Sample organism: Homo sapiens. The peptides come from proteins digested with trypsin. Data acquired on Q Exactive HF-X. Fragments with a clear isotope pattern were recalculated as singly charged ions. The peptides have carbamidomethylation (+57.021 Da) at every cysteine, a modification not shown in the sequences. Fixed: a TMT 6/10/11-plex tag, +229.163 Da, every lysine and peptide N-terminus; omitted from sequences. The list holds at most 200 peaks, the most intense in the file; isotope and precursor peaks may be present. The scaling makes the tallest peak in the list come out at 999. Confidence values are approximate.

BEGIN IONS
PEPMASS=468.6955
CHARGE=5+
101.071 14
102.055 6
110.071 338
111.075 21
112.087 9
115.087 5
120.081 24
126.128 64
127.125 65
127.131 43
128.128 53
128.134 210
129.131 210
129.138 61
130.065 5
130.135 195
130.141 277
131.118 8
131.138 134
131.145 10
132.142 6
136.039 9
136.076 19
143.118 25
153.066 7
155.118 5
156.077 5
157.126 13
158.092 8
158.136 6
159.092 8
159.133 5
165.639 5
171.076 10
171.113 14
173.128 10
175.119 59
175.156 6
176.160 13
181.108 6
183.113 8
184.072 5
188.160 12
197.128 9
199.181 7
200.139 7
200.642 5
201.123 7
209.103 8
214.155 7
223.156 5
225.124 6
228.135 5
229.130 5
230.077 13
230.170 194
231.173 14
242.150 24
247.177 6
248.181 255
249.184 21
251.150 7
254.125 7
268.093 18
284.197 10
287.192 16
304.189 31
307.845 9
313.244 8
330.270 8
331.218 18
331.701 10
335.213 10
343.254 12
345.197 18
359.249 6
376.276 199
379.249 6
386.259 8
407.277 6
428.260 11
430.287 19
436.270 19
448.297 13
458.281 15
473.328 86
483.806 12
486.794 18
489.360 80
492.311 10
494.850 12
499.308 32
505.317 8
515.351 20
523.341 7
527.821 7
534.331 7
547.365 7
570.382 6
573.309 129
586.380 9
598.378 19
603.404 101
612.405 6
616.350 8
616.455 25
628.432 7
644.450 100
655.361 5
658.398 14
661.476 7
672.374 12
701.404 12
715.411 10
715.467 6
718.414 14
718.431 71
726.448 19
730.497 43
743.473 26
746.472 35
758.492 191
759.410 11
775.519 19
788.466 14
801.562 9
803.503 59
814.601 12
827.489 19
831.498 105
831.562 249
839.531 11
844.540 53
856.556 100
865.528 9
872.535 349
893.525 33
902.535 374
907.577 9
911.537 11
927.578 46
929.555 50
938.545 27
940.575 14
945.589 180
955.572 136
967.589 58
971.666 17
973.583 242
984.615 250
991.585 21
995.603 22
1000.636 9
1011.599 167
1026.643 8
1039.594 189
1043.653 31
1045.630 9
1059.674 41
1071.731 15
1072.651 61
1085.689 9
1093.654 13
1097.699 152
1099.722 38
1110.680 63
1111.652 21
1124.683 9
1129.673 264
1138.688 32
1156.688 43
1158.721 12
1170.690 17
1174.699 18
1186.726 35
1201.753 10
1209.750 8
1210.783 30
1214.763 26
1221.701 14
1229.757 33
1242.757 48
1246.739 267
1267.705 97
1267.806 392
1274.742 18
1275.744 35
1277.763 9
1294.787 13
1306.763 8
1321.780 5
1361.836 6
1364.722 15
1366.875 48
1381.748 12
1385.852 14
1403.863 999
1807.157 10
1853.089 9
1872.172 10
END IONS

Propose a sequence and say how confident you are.
GKNNTVGLIQLNRPK (confidence 0.99)

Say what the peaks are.
- y9+, 1267.806
- b4+, 872.535
- reporter, 130.141
- b7+, 1129.673
- y6+, 984.615
- b5+, 973.583
- reporter, 129.131
- reporter, 128.134
- y1+, 376.276
- reporter, 130.135
- cleaved tag, 230.170
- b3+, 758.492
- a5+, 945.589
- y7+, 1097.699
- b5-H2O+, 955.572
- reporter, 131.138
- b2+, 644.450
- y5+, 856.556
- y2+, 473.328
- reporter, 127.125
- reporter, 126.128
- b6+, 1072.651
- reporter, 129.138
- y6-NH3+, 967.589
- reporter, 128.128
- a4+, 844.540
- y10+, 1366.875
- b8+, 1242.757
- a3+, 730.497
- reporter, 127.131
- y8+, 1210.783
- a8+, 1214.763
- y4+, 743.473
- a2+, 616.455
- y4-NH3+, 726.448
- b1+, 287.192
- imm(Q), 101.071
- cleaved tag isotope, 231.173
- b4-NH3++, 428.260
- y5-NH3+, 839.531
- reporter, 131.145
- internal GLI, 284.197
- imm(R-NH3), 112.087
- b6-H2O++, 527.821
- reporter isotope, 132.142
- y3-NH3+, 612.405
- y1-NH3+, 359.249

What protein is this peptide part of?
Enoyl-CoA hydratase, mitochondrial (ECHS1, P30084), residues 42 to 56.

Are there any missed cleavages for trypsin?
1 skipped, after K2.

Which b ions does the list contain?
b1, b2, b3, b4, b5, b6, b7 and b8.